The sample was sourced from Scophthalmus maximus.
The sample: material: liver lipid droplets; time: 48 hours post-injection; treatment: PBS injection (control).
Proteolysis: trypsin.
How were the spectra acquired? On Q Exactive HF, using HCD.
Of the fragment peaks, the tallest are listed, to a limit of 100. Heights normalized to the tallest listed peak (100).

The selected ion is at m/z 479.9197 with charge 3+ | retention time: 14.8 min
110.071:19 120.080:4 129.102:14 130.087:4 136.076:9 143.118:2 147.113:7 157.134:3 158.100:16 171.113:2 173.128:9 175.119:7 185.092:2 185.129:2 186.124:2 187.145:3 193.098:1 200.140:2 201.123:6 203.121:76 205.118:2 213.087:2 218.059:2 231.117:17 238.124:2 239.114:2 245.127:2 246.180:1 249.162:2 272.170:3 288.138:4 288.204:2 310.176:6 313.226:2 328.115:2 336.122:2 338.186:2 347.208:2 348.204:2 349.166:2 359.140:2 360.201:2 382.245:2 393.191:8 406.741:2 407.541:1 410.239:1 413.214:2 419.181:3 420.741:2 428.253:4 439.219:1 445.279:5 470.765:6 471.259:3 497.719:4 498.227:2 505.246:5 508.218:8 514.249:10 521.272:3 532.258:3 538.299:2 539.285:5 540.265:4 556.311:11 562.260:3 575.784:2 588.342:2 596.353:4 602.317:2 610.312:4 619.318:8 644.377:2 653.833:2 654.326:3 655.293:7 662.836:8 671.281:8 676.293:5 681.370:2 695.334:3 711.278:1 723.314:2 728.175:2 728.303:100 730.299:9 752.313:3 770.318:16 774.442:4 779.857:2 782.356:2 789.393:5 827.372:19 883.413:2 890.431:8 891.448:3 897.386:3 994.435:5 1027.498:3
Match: ISPLHTLNSDNAR
Estimated confidence: 99%
Modifications: none
Calculated monoisotopic mass: 1436.7372 Da
Mass error: +0.1 ppm
Cleavages seen: 9 of 12
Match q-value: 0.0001
Residues whose order the peaks leave open: P3-L4, S9-D10, N11-A12
Matched peaks: 110.071 immonium H, 173.128 a2, 175.119 y1, 201.123 b2, 360.201 y3, 413.214 y11+++, 505.246 y9-H2O++, 514.249 y9++, 562.260 y5, 610.312 y11-H2O++, 619.318 y11++, 653.833 y12-H2O++, 654.326 y12-NH3++, 662.836 y12++, 676.293 y6, 789.393 y7, 890.431 y8, 1027.498 y9
Probably co-isolated: KALDQLDDTEYK/3 at m/z 480.24, with 147.113 y1, 200.140 b2, 310.176 y2, 313.226 b3, 428.253 b4, 439.219 y3, 540.265 y4, 556.311 b5, 655.293 y5, 770.318 y6